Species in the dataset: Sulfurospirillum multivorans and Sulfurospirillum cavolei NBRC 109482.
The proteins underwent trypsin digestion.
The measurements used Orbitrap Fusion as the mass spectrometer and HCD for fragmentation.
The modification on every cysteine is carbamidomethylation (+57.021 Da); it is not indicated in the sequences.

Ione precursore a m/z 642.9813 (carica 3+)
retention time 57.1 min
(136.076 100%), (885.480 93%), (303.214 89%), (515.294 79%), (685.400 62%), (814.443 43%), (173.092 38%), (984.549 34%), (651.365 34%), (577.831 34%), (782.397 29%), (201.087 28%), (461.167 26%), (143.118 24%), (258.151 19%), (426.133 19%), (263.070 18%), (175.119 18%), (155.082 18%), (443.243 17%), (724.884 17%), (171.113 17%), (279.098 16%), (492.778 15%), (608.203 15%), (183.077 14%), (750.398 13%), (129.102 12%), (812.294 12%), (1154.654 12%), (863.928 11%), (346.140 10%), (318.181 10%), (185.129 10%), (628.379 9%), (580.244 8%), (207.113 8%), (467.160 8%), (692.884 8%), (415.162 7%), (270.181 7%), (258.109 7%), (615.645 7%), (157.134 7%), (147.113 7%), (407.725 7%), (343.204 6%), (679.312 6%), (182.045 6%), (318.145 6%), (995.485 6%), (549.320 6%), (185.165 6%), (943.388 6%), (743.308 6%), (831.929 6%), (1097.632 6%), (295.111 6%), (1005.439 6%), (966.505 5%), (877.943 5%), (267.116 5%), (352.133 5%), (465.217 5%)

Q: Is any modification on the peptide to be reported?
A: Yes, this peptide carries oxidation on M5.

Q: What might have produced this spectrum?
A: EAYDM[+15.9949]FGLVAEGLPDKR
ID confidence: firm

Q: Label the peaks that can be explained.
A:
136.076  imm Y
143.118  internal GL-CO
171.113  internal GL
173.092  a2
175.119  y1
183.077  b2-H2O
201.087  b2
258.109  internal AEG
258.151  y4^2
263.070  internal DM[+15.9949]
267.116  internal M[+15.9949]F-CO
270.181  internal GLV
279.098  internal YD
295.111  internal M[+15.9949]F
303.214  y2
318.181  internal FGL
343.204  y6^2
346.140  b3-H2O
352.133  internal M[+15.9949]FG
407.725  y7^2
426.133  internal YDM[+15.9949]
443.243  y8^2
461.167  b4-H2O
465.217  internal M[+15.9949]FGL
467.160  internal DM[+15.9949]FG
492.778  y9^2
515.294  y4
549.320  y10^2
577.831  y11^2
608.203  b5-H2O
628.379  y5
651.365  y12^2
685.400  y6
692.884  y13-CH4SO^2
724.884  y13^2
750.398  y14-CH4SO^2
782.397  y14^2
812.294  b7-H2O
814.443  y7
831.929  y15-CH4SO^2
863.928  y15^2
885.480  y8
943.388  b8
984.549  y9
1097.632  y10
1154.654  y11

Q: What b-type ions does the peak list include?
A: b2 and b8.